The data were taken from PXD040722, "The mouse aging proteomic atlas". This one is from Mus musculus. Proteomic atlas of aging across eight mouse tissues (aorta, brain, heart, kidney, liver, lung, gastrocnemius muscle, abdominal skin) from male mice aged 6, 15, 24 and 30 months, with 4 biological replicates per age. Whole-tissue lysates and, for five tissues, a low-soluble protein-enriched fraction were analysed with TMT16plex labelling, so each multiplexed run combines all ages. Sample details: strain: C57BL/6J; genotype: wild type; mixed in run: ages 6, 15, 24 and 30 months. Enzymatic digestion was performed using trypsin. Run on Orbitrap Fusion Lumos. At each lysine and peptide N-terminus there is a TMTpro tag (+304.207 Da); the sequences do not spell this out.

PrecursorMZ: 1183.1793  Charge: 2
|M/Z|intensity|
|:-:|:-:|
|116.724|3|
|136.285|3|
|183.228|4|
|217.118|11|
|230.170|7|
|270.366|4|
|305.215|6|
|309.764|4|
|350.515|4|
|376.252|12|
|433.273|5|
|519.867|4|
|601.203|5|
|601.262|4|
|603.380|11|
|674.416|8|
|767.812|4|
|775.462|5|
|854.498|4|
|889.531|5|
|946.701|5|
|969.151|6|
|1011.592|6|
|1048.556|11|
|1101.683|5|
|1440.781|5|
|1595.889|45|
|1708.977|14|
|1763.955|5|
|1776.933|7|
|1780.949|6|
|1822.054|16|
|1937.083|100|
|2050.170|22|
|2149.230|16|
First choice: AGGLATTGDKDILDIVPT (firm)
Modified residues: only the fixed ones
Chemical formula: C92[13C]14H179N21[15N]4O34
Calculated mass: 2364.3397 Da
Error: +1.8 ppm
Bonds covered: 12 of 17
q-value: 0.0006
Order taken from the database: G3-L4, T7-D9, K10-D11, P17-T18
Assignments:
217.118 y2
376.252 b1
433.273 b2
603.380 b4
674.416 b5
775.462 b6
1048.556 b9
1595.889 b11
1708.977 b12
1822.054 b13
1937.083 b14
2050.170 b15
2149.230 b16
305.215 tag ion